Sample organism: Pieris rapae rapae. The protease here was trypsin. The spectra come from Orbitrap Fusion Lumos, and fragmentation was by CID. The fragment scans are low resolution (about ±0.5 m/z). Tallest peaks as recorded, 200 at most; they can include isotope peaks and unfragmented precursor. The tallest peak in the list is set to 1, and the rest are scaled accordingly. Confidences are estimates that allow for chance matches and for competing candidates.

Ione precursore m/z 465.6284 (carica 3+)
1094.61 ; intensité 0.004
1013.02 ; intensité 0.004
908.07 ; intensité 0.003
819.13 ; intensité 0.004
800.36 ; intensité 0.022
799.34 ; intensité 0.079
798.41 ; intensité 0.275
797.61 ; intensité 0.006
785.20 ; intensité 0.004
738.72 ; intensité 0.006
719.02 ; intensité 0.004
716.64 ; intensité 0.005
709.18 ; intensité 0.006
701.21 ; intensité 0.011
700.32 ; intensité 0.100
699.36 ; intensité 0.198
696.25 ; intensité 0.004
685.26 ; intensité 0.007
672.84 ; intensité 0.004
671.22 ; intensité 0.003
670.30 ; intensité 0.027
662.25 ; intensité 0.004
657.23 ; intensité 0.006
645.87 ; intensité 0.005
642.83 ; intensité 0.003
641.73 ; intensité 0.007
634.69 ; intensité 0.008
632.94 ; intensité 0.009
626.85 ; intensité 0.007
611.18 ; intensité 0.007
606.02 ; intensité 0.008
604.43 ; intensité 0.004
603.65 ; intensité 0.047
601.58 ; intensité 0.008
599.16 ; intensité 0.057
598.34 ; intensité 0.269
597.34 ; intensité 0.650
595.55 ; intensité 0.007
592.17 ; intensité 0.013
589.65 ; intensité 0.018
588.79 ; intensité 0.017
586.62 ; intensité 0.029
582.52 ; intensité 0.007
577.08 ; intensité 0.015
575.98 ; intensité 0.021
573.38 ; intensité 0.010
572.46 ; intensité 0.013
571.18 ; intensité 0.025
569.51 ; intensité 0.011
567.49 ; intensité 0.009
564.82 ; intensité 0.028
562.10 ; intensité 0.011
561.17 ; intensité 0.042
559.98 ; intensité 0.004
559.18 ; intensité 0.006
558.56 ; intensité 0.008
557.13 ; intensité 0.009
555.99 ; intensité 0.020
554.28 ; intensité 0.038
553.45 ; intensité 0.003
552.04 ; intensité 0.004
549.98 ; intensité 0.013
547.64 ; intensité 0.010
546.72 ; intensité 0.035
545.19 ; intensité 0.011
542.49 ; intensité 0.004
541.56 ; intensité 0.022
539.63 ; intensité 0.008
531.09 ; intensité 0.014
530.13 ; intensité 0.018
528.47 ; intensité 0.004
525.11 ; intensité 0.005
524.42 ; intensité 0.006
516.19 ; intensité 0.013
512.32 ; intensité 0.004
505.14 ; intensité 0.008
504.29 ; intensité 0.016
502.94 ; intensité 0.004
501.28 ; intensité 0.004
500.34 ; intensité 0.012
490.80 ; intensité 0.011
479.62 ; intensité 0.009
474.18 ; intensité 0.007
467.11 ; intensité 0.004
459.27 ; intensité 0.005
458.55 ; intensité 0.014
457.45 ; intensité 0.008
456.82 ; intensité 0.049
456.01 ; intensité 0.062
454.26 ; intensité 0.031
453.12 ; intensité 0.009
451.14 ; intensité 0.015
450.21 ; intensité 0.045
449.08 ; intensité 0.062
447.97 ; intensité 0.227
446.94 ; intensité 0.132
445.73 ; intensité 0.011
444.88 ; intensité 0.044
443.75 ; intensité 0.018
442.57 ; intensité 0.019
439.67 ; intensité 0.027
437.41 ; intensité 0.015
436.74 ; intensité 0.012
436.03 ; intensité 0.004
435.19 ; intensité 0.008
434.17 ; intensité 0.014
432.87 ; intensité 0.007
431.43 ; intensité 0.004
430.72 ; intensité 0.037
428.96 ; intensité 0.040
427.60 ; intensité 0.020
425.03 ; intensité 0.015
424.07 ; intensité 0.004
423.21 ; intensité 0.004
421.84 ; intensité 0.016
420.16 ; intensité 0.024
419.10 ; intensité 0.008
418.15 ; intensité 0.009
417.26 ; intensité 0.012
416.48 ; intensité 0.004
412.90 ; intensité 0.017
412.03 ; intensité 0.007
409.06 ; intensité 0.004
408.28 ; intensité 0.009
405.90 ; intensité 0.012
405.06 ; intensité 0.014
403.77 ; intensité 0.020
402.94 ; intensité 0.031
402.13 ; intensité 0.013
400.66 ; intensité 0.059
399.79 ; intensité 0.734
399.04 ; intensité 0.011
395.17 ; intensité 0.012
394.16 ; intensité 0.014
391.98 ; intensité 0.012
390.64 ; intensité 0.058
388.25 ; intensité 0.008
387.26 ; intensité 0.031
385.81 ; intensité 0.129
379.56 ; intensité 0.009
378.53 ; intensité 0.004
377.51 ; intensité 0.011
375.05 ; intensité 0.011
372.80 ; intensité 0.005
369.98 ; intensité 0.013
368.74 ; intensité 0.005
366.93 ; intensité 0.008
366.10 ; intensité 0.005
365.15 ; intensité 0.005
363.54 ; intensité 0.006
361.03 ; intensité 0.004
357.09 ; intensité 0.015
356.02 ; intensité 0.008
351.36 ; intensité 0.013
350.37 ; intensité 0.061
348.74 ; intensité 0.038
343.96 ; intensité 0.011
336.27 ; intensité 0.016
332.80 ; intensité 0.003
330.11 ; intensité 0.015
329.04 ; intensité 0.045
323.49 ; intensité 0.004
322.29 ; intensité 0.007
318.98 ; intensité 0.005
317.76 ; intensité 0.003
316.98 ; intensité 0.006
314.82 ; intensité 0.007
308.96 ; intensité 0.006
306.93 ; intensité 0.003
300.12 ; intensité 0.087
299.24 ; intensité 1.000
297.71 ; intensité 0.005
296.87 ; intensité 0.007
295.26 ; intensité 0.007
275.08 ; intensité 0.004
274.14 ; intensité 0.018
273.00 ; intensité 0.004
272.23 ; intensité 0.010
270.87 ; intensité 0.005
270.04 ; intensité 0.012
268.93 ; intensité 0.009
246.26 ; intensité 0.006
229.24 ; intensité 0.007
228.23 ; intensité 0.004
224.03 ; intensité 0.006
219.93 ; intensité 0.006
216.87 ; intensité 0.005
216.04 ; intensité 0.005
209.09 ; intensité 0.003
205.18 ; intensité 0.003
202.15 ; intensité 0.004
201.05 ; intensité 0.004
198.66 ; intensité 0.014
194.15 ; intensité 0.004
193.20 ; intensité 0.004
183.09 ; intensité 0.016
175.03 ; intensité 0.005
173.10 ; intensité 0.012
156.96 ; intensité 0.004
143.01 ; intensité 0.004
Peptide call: KLDTLGAVPILVR
ID confidence: 0.99
Elemental formula: C64H115N17O17 | Monoisotopic mass: 1393.8657 Da | Mass error: -1.7 ppm | Bond coverage: 5 of 12 | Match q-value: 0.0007 | Protein match: Armadillo repeat-containing protein gudu (PIBRA_LOCUS12891, A0A9P0XJC6) | Residues: 366-378 | Observed mass: 1393.863 Da | Residues whose order the peaks leave open: K1-L5, G6-A7, L11-R13
Explained peaks:
ion	m/z
y(5)++	299.24
b(8)++	399.79
y(5)+	597.34
b(8)+	798.41
y(5)+ isotope	598.34
b(9)++	447.97
b(7)+	699.36
b(7)+ isotope	700.32
b(8)+ isotope	799.34
b(7)++	350.37
b(5)-NH3+	554.28
y(6)++	348.74
y(3)+	387.26
b(5)+	571.18
y(3)+ isotope	388.25